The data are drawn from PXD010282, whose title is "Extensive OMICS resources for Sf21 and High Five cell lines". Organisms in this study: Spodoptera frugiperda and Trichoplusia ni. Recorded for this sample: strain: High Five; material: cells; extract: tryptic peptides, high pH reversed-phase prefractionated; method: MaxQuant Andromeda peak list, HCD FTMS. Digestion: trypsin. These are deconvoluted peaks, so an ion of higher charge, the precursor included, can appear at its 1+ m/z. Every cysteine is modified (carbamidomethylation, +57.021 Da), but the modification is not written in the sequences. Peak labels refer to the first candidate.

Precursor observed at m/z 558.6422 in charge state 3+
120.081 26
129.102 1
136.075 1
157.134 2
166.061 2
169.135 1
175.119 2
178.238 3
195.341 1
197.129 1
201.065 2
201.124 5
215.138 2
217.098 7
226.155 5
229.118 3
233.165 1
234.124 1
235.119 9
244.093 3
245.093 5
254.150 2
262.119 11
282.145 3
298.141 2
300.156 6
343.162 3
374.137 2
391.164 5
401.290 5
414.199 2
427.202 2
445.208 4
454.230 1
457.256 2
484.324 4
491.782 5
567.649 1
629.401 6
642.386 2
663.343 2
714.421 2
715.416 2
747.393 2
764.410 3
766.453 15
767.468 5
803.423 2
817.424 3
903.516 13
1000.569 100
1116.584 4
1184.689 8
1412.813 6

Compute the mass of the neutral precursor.
Neutral mass: 1672.905 Da; formula: (m/z − 1.00728) × 3.

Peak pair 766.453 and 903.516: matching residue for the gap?
It works out to 137.063, which fits histidine (H) (residue mass 137.059).

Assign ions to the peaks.
imm F 120.081
y1 175.119
internal EV-CO 201.124
internal EV 229.118
a2 234.124
internal PH 235.119
internal NE 244.093
b2-NH3 245.093
b2 262.119
internal EVA-H2O 282.145
internal EVA 300.156
internal NEV 343.162
b3-NH3 374.137
b3 391.164
y3 401.290
internal NEVA 414.199
y8-H2O 2+ 491.782
y5 629.401
y11 2+ 642.386
y6 766.453
y7 903.516
y8 1000.569
y10 1184.689
y12 1412.813

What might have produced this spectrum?
FNEVAIPHHLDLLR
Reliability: 0.99
Other candidates: none in contention

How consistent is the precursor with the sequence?
The m/z calculates to 558.6423, so the error is -0.1 ppm.

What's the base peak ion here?
You are looking at y8 at m/z 1000.569, which corresponds to the last 8 residues (PHHLDLLR), charge 1+.

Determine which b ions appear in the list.
b2 and b3.